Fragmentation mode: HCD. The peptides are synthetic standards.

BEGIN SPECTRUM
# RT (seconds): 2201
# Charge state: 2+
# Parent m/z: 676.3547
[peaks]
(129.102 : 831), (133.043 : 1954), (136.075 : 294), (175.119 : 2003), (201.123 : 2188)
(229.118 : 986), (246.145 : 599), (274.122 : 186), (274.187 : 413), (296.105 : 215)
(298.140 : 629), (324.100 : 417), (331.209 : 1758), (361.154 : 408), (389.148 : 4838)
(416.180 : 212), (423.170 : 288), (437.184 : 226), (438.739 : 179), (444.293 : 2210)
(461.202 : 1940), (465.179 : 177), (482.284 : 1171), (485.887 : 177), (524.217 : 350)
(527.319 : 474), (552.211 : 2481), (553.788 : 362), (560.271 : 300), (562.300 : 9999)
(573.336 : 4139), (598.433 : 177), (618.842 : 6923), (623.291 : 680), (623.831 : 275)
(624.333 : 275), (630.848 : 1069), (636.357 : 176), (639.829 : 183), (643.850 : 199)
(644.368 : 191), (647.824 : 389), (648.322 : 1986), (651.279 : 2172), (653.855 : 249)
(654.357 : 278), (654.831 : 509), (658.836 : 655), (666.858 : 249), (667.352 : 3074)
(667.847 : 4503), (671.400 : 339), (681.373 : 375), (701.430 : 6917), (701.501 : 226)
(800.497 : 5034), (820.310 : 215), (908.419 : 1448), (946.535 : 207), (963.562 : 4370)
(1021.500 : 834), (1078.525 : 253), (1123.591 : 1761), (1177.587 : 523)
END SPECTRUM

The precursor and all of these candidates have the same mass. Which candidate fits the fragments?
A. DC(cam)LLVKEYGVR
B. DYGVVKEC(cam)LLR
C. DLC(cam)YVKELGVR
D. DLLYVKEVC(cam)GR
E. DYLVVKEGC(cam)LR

C, which is DLC(cam)YVKELGVR. Matched b and y ion counts: 10 for A, 3 for B, 20 for C, 6 for D and 3 for E.

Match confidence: 0.99
Peaks accounted for: {"133.04": "immonium C(cam)", "136.08": "immonium Y", "175.12": "y1", "201.12": "a2", "229.12": "b2", "274.12": "internal LC(cam)", "274.19": "y2", "296.11": "internal C(cam)Y-28", "324.10": "internal C(cam)Y", "331.21": "y3", "361.15": "a3", "389.15": "b3", "423.17": "internal C(cam)YV", "437.18": "internal LC(cam)Y", "444.29": "y4", "482.28": "y8^2", "524.22": "a4", "552.21": "b4", "553.79": "y9-17^2", "562.30": "y9^2", "573.34": "y5", "618.84": "y10^2", "651.28": "b5", "667.35": "parent-18^2", "667.85": "parent-17^2", "701.43": "y6", "800.50": "y7", "908.42": "b7", "946.54": "y8-17", "963.56": "y8", "1021.50": "b8", "1078.53": "b9", "1123.59": "y9", "1177.59": "b10"}